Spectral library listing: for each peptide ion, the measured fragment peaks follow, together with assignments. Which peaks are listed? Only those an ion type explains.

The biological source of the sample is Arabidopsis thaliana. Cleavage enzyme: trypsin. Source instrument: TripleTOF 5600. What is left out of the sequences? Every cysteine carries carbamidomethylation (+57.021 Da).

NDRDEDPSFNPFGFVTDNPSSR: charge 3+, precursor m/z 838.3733
120.080 / 107 (immonium F)
175.121 / 71 (y_1+)
302.151 / 71 (internal PFG)
331.173 / 71 (y_3-H2O+)
359.172 / 71 (internal FNP)
429.213 / 107 (y_4-NH3+)
446.204 / 71 (internal PSFN)
446.239 / 107 (y_4+)
449.221 / 107 (internal PFGF)
516.209 / 71 (internal DRDE)
560.273 / 462 (y_5+)
595.735 / 107 (b_10++)
630.242 / 142 (b_5+)
675.299 / 213 (y_6+)
719.348 / 142 (y_13++)
745.284 / 500 (b_6+)
776.348 / 933 (y_7+)
819.843 / 256 (b_14++)
869.381 / 215 (b_15++)
875.422 / 638 (y_8+)
911.380 / 107 (b_16-NH3++)
929.378 / 286 (b_8+)
1022.509 / 142 (y_9+)
1079.498 / 675 (y_10+)
1173.462 / 71 (b_10-NH3+)
1190.479 / 711 (b_10+)
1226.589 / 357 (y_11+)
1323.637 / 462 (y_12+)
1437.689 / 36 (y_13+)
1491.607 / 71 (b_13+)
1638.714 / 107 (b_14+)
2513.102 / 999 (precursor+)
Confidence: secure

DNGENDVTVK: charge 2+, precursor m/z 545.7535
130.087 / 103 (y_1-NH3+)
147.111 / 315 (y_1+)
201.123 / 84 (internal VT)
212.063 / 96 (b_2-H2O+)
230.073 / 123 (b_2+)
347.232 / 514 (y_3+)
398.127 / 84 (b_4-H2O+)
416.137 / 141 (b_4+)
446.301 / 219 (y_4+)
536.747 / 141 (precursor-H2O++)
537.237 / 103 (precursor-NH3++)
561.334 / 207 (y_5+)
675.365 / 657 (y_6+)
744.287 / 39 (b_7+)
804.407 / 206 (y_7+)
828.300 / 72 (b_8-NH3+)
843.417 / 109 (y_8-H2O+)
861.437 / 999 (y_8+)
926.398 / 58 (b_9-H2O+)
958.454 / 39 (y_9-NH3+)
Confidence: secure

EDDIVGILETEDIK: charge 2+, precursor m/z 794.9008
157.097 / 16 (internal VG)
227.063 / 29 (b_2-H2O+)
260.198 / 21 (y_2+)
270.180 / 24 (internal IVG)
342.098 / 140 (b_3-H2O+)
360.104 / 179 (b_3+)
445.192 / 103 (a_4+)
455.177 / 61 (b_4-H2O+)
473.188 / 100 (b_4+)
504.270 / 58 (y_4+)
544.258 / 74 (a_5+)
554.245 / 80 (b_5-H2O+)
572.251 / 101 (b_5+)
605.317 / 106 (y_5+)
611.267 / 53 (b_6-H2O+)
629.273 / 45 (b_6+)
716.350 / 24 (y_6-H2O+)
724.345 / 56 (b_7-H2O+)
734.351 / 98 (y_6+)
742.364 / 85 (b_7+)
785.907 / 24 (precursor-H2O++)
837.425 / 29 (b_8-H2O+)
847.441 / 431 (y_7+)
855.444 / 45 (b_8+)
960.525 / 124 (y_8+)
984.497 / 16 (b_9+)
999.549 / 32 (y_9-H2O+)
1017.542 / 999 (y_9+)
1098.592 / 16 (y_10-H2O+)
1116.623 / 398 (y_10+)
1229.716 / 24 (y_11+)
1329.596 / 24 (b_12+)
1442.695 / 24 (b_13+)
Confidence: secure

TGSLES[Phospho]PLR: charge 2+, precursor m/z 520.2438
159.079 / 222 (b_2+)
385.255 / 444 (y_3+)
454.285 / 666 (y_4-H3PO4+)
552.253 / 588 (y_4+)
583.312 / 999 (y_5-H3PO4+)
663.292 / 222 (y_5-H2O+)
681.305 / 222 (y_5+)
696.421 / 556 (y_6-H3PO4+)
767.390 / 222 (b_8-H3PO4+)
783.425 / 280 (y_7-H3PO4+)
881.423 / 222 (y_7+)
938.441 / 222 (y_8+)
Confidence: secure

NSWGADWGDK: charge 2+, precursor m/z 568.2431
159.089 / 238 (immonium W)
202.084 / 71 (b_2+)
244.091 / 71 (internal GAD)
319.161 / 222 (y_3+)
388.163 / 175 (b_3+)
430.175 / 71 (internal WGAD)
505.242 / 461 (y_4+)
559.234 / 73 (precursor-H2O++)
620.258 / 193 (y_5+)
631.253 / 48 (b_6+)
691.316 / 160 (y_6+)
748.321 / 999 (y_7+)
934.403 / 581 (y_8+)
1021.429 / 119 (y_9+)
Confidence: secure